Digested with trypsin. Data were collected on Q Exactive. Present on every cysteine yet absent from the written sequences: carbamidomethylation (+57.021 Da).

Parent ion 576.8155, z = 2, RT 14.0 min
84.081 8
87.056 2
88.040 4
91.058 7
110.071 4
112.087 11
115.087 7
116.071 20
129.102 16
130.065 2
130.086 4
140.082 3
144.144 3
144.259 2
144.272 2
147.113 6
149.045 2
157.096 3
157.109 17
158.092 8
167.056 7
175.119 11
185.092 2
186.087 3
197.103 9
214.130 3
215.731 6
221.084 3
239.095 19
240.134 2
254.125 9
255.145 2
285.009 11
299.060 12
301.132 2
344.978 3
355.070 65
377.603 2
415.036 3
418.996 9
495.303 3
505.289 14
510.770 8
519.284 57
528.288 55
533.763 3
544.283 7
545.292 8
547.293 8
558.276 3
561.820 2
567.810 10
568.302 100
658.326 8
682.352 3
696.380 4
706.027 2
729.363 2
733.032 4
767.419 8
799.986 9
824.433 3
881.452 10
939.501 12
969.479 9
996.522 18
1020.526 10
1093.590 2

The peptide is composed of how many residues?
Peptide length = 13 residues.

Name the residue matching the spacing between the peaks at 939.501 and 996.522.
The spacing comes out at 57.021. That corresponds to glycine (G), residue mass 57.021.

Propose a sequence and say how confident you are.
RGPALSGGAGGRP
Confidence: 99%

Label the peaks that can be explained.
{"568.30": "p-NH3++", "519.28": "b12++", "116.07": "y1+", "996.52": "y12+", "939.50": "y11+", "112.09": "imm R-NH3", "567.81": "p-H2O++", "1020.53": "b12-NH3+", "881.45": "b11+", "197.10": "b2-NH3+", "510.77": "b12-NH3++", "767.42": "b9+", "658.33": "y8+", "696.38": "b8+", "495.30": "b5+", "824.43": "b10+", "214.13": "b2+", "186.09": "int(GGA)", "255.15": "y2-NH3+"}

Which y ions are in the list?
y1, y8, y11 and y12.

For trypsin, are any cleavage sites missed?
The chain stayed uncut after R1, which makes 1.

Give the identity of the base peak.
m/z 568.302 is p-NH3++: the whole peptide after loss of ammonia.

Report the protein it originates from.
Methyltransferase type 11 domain-containing protein (FRAAL6791, Q0RAX6), residues 217 to 229.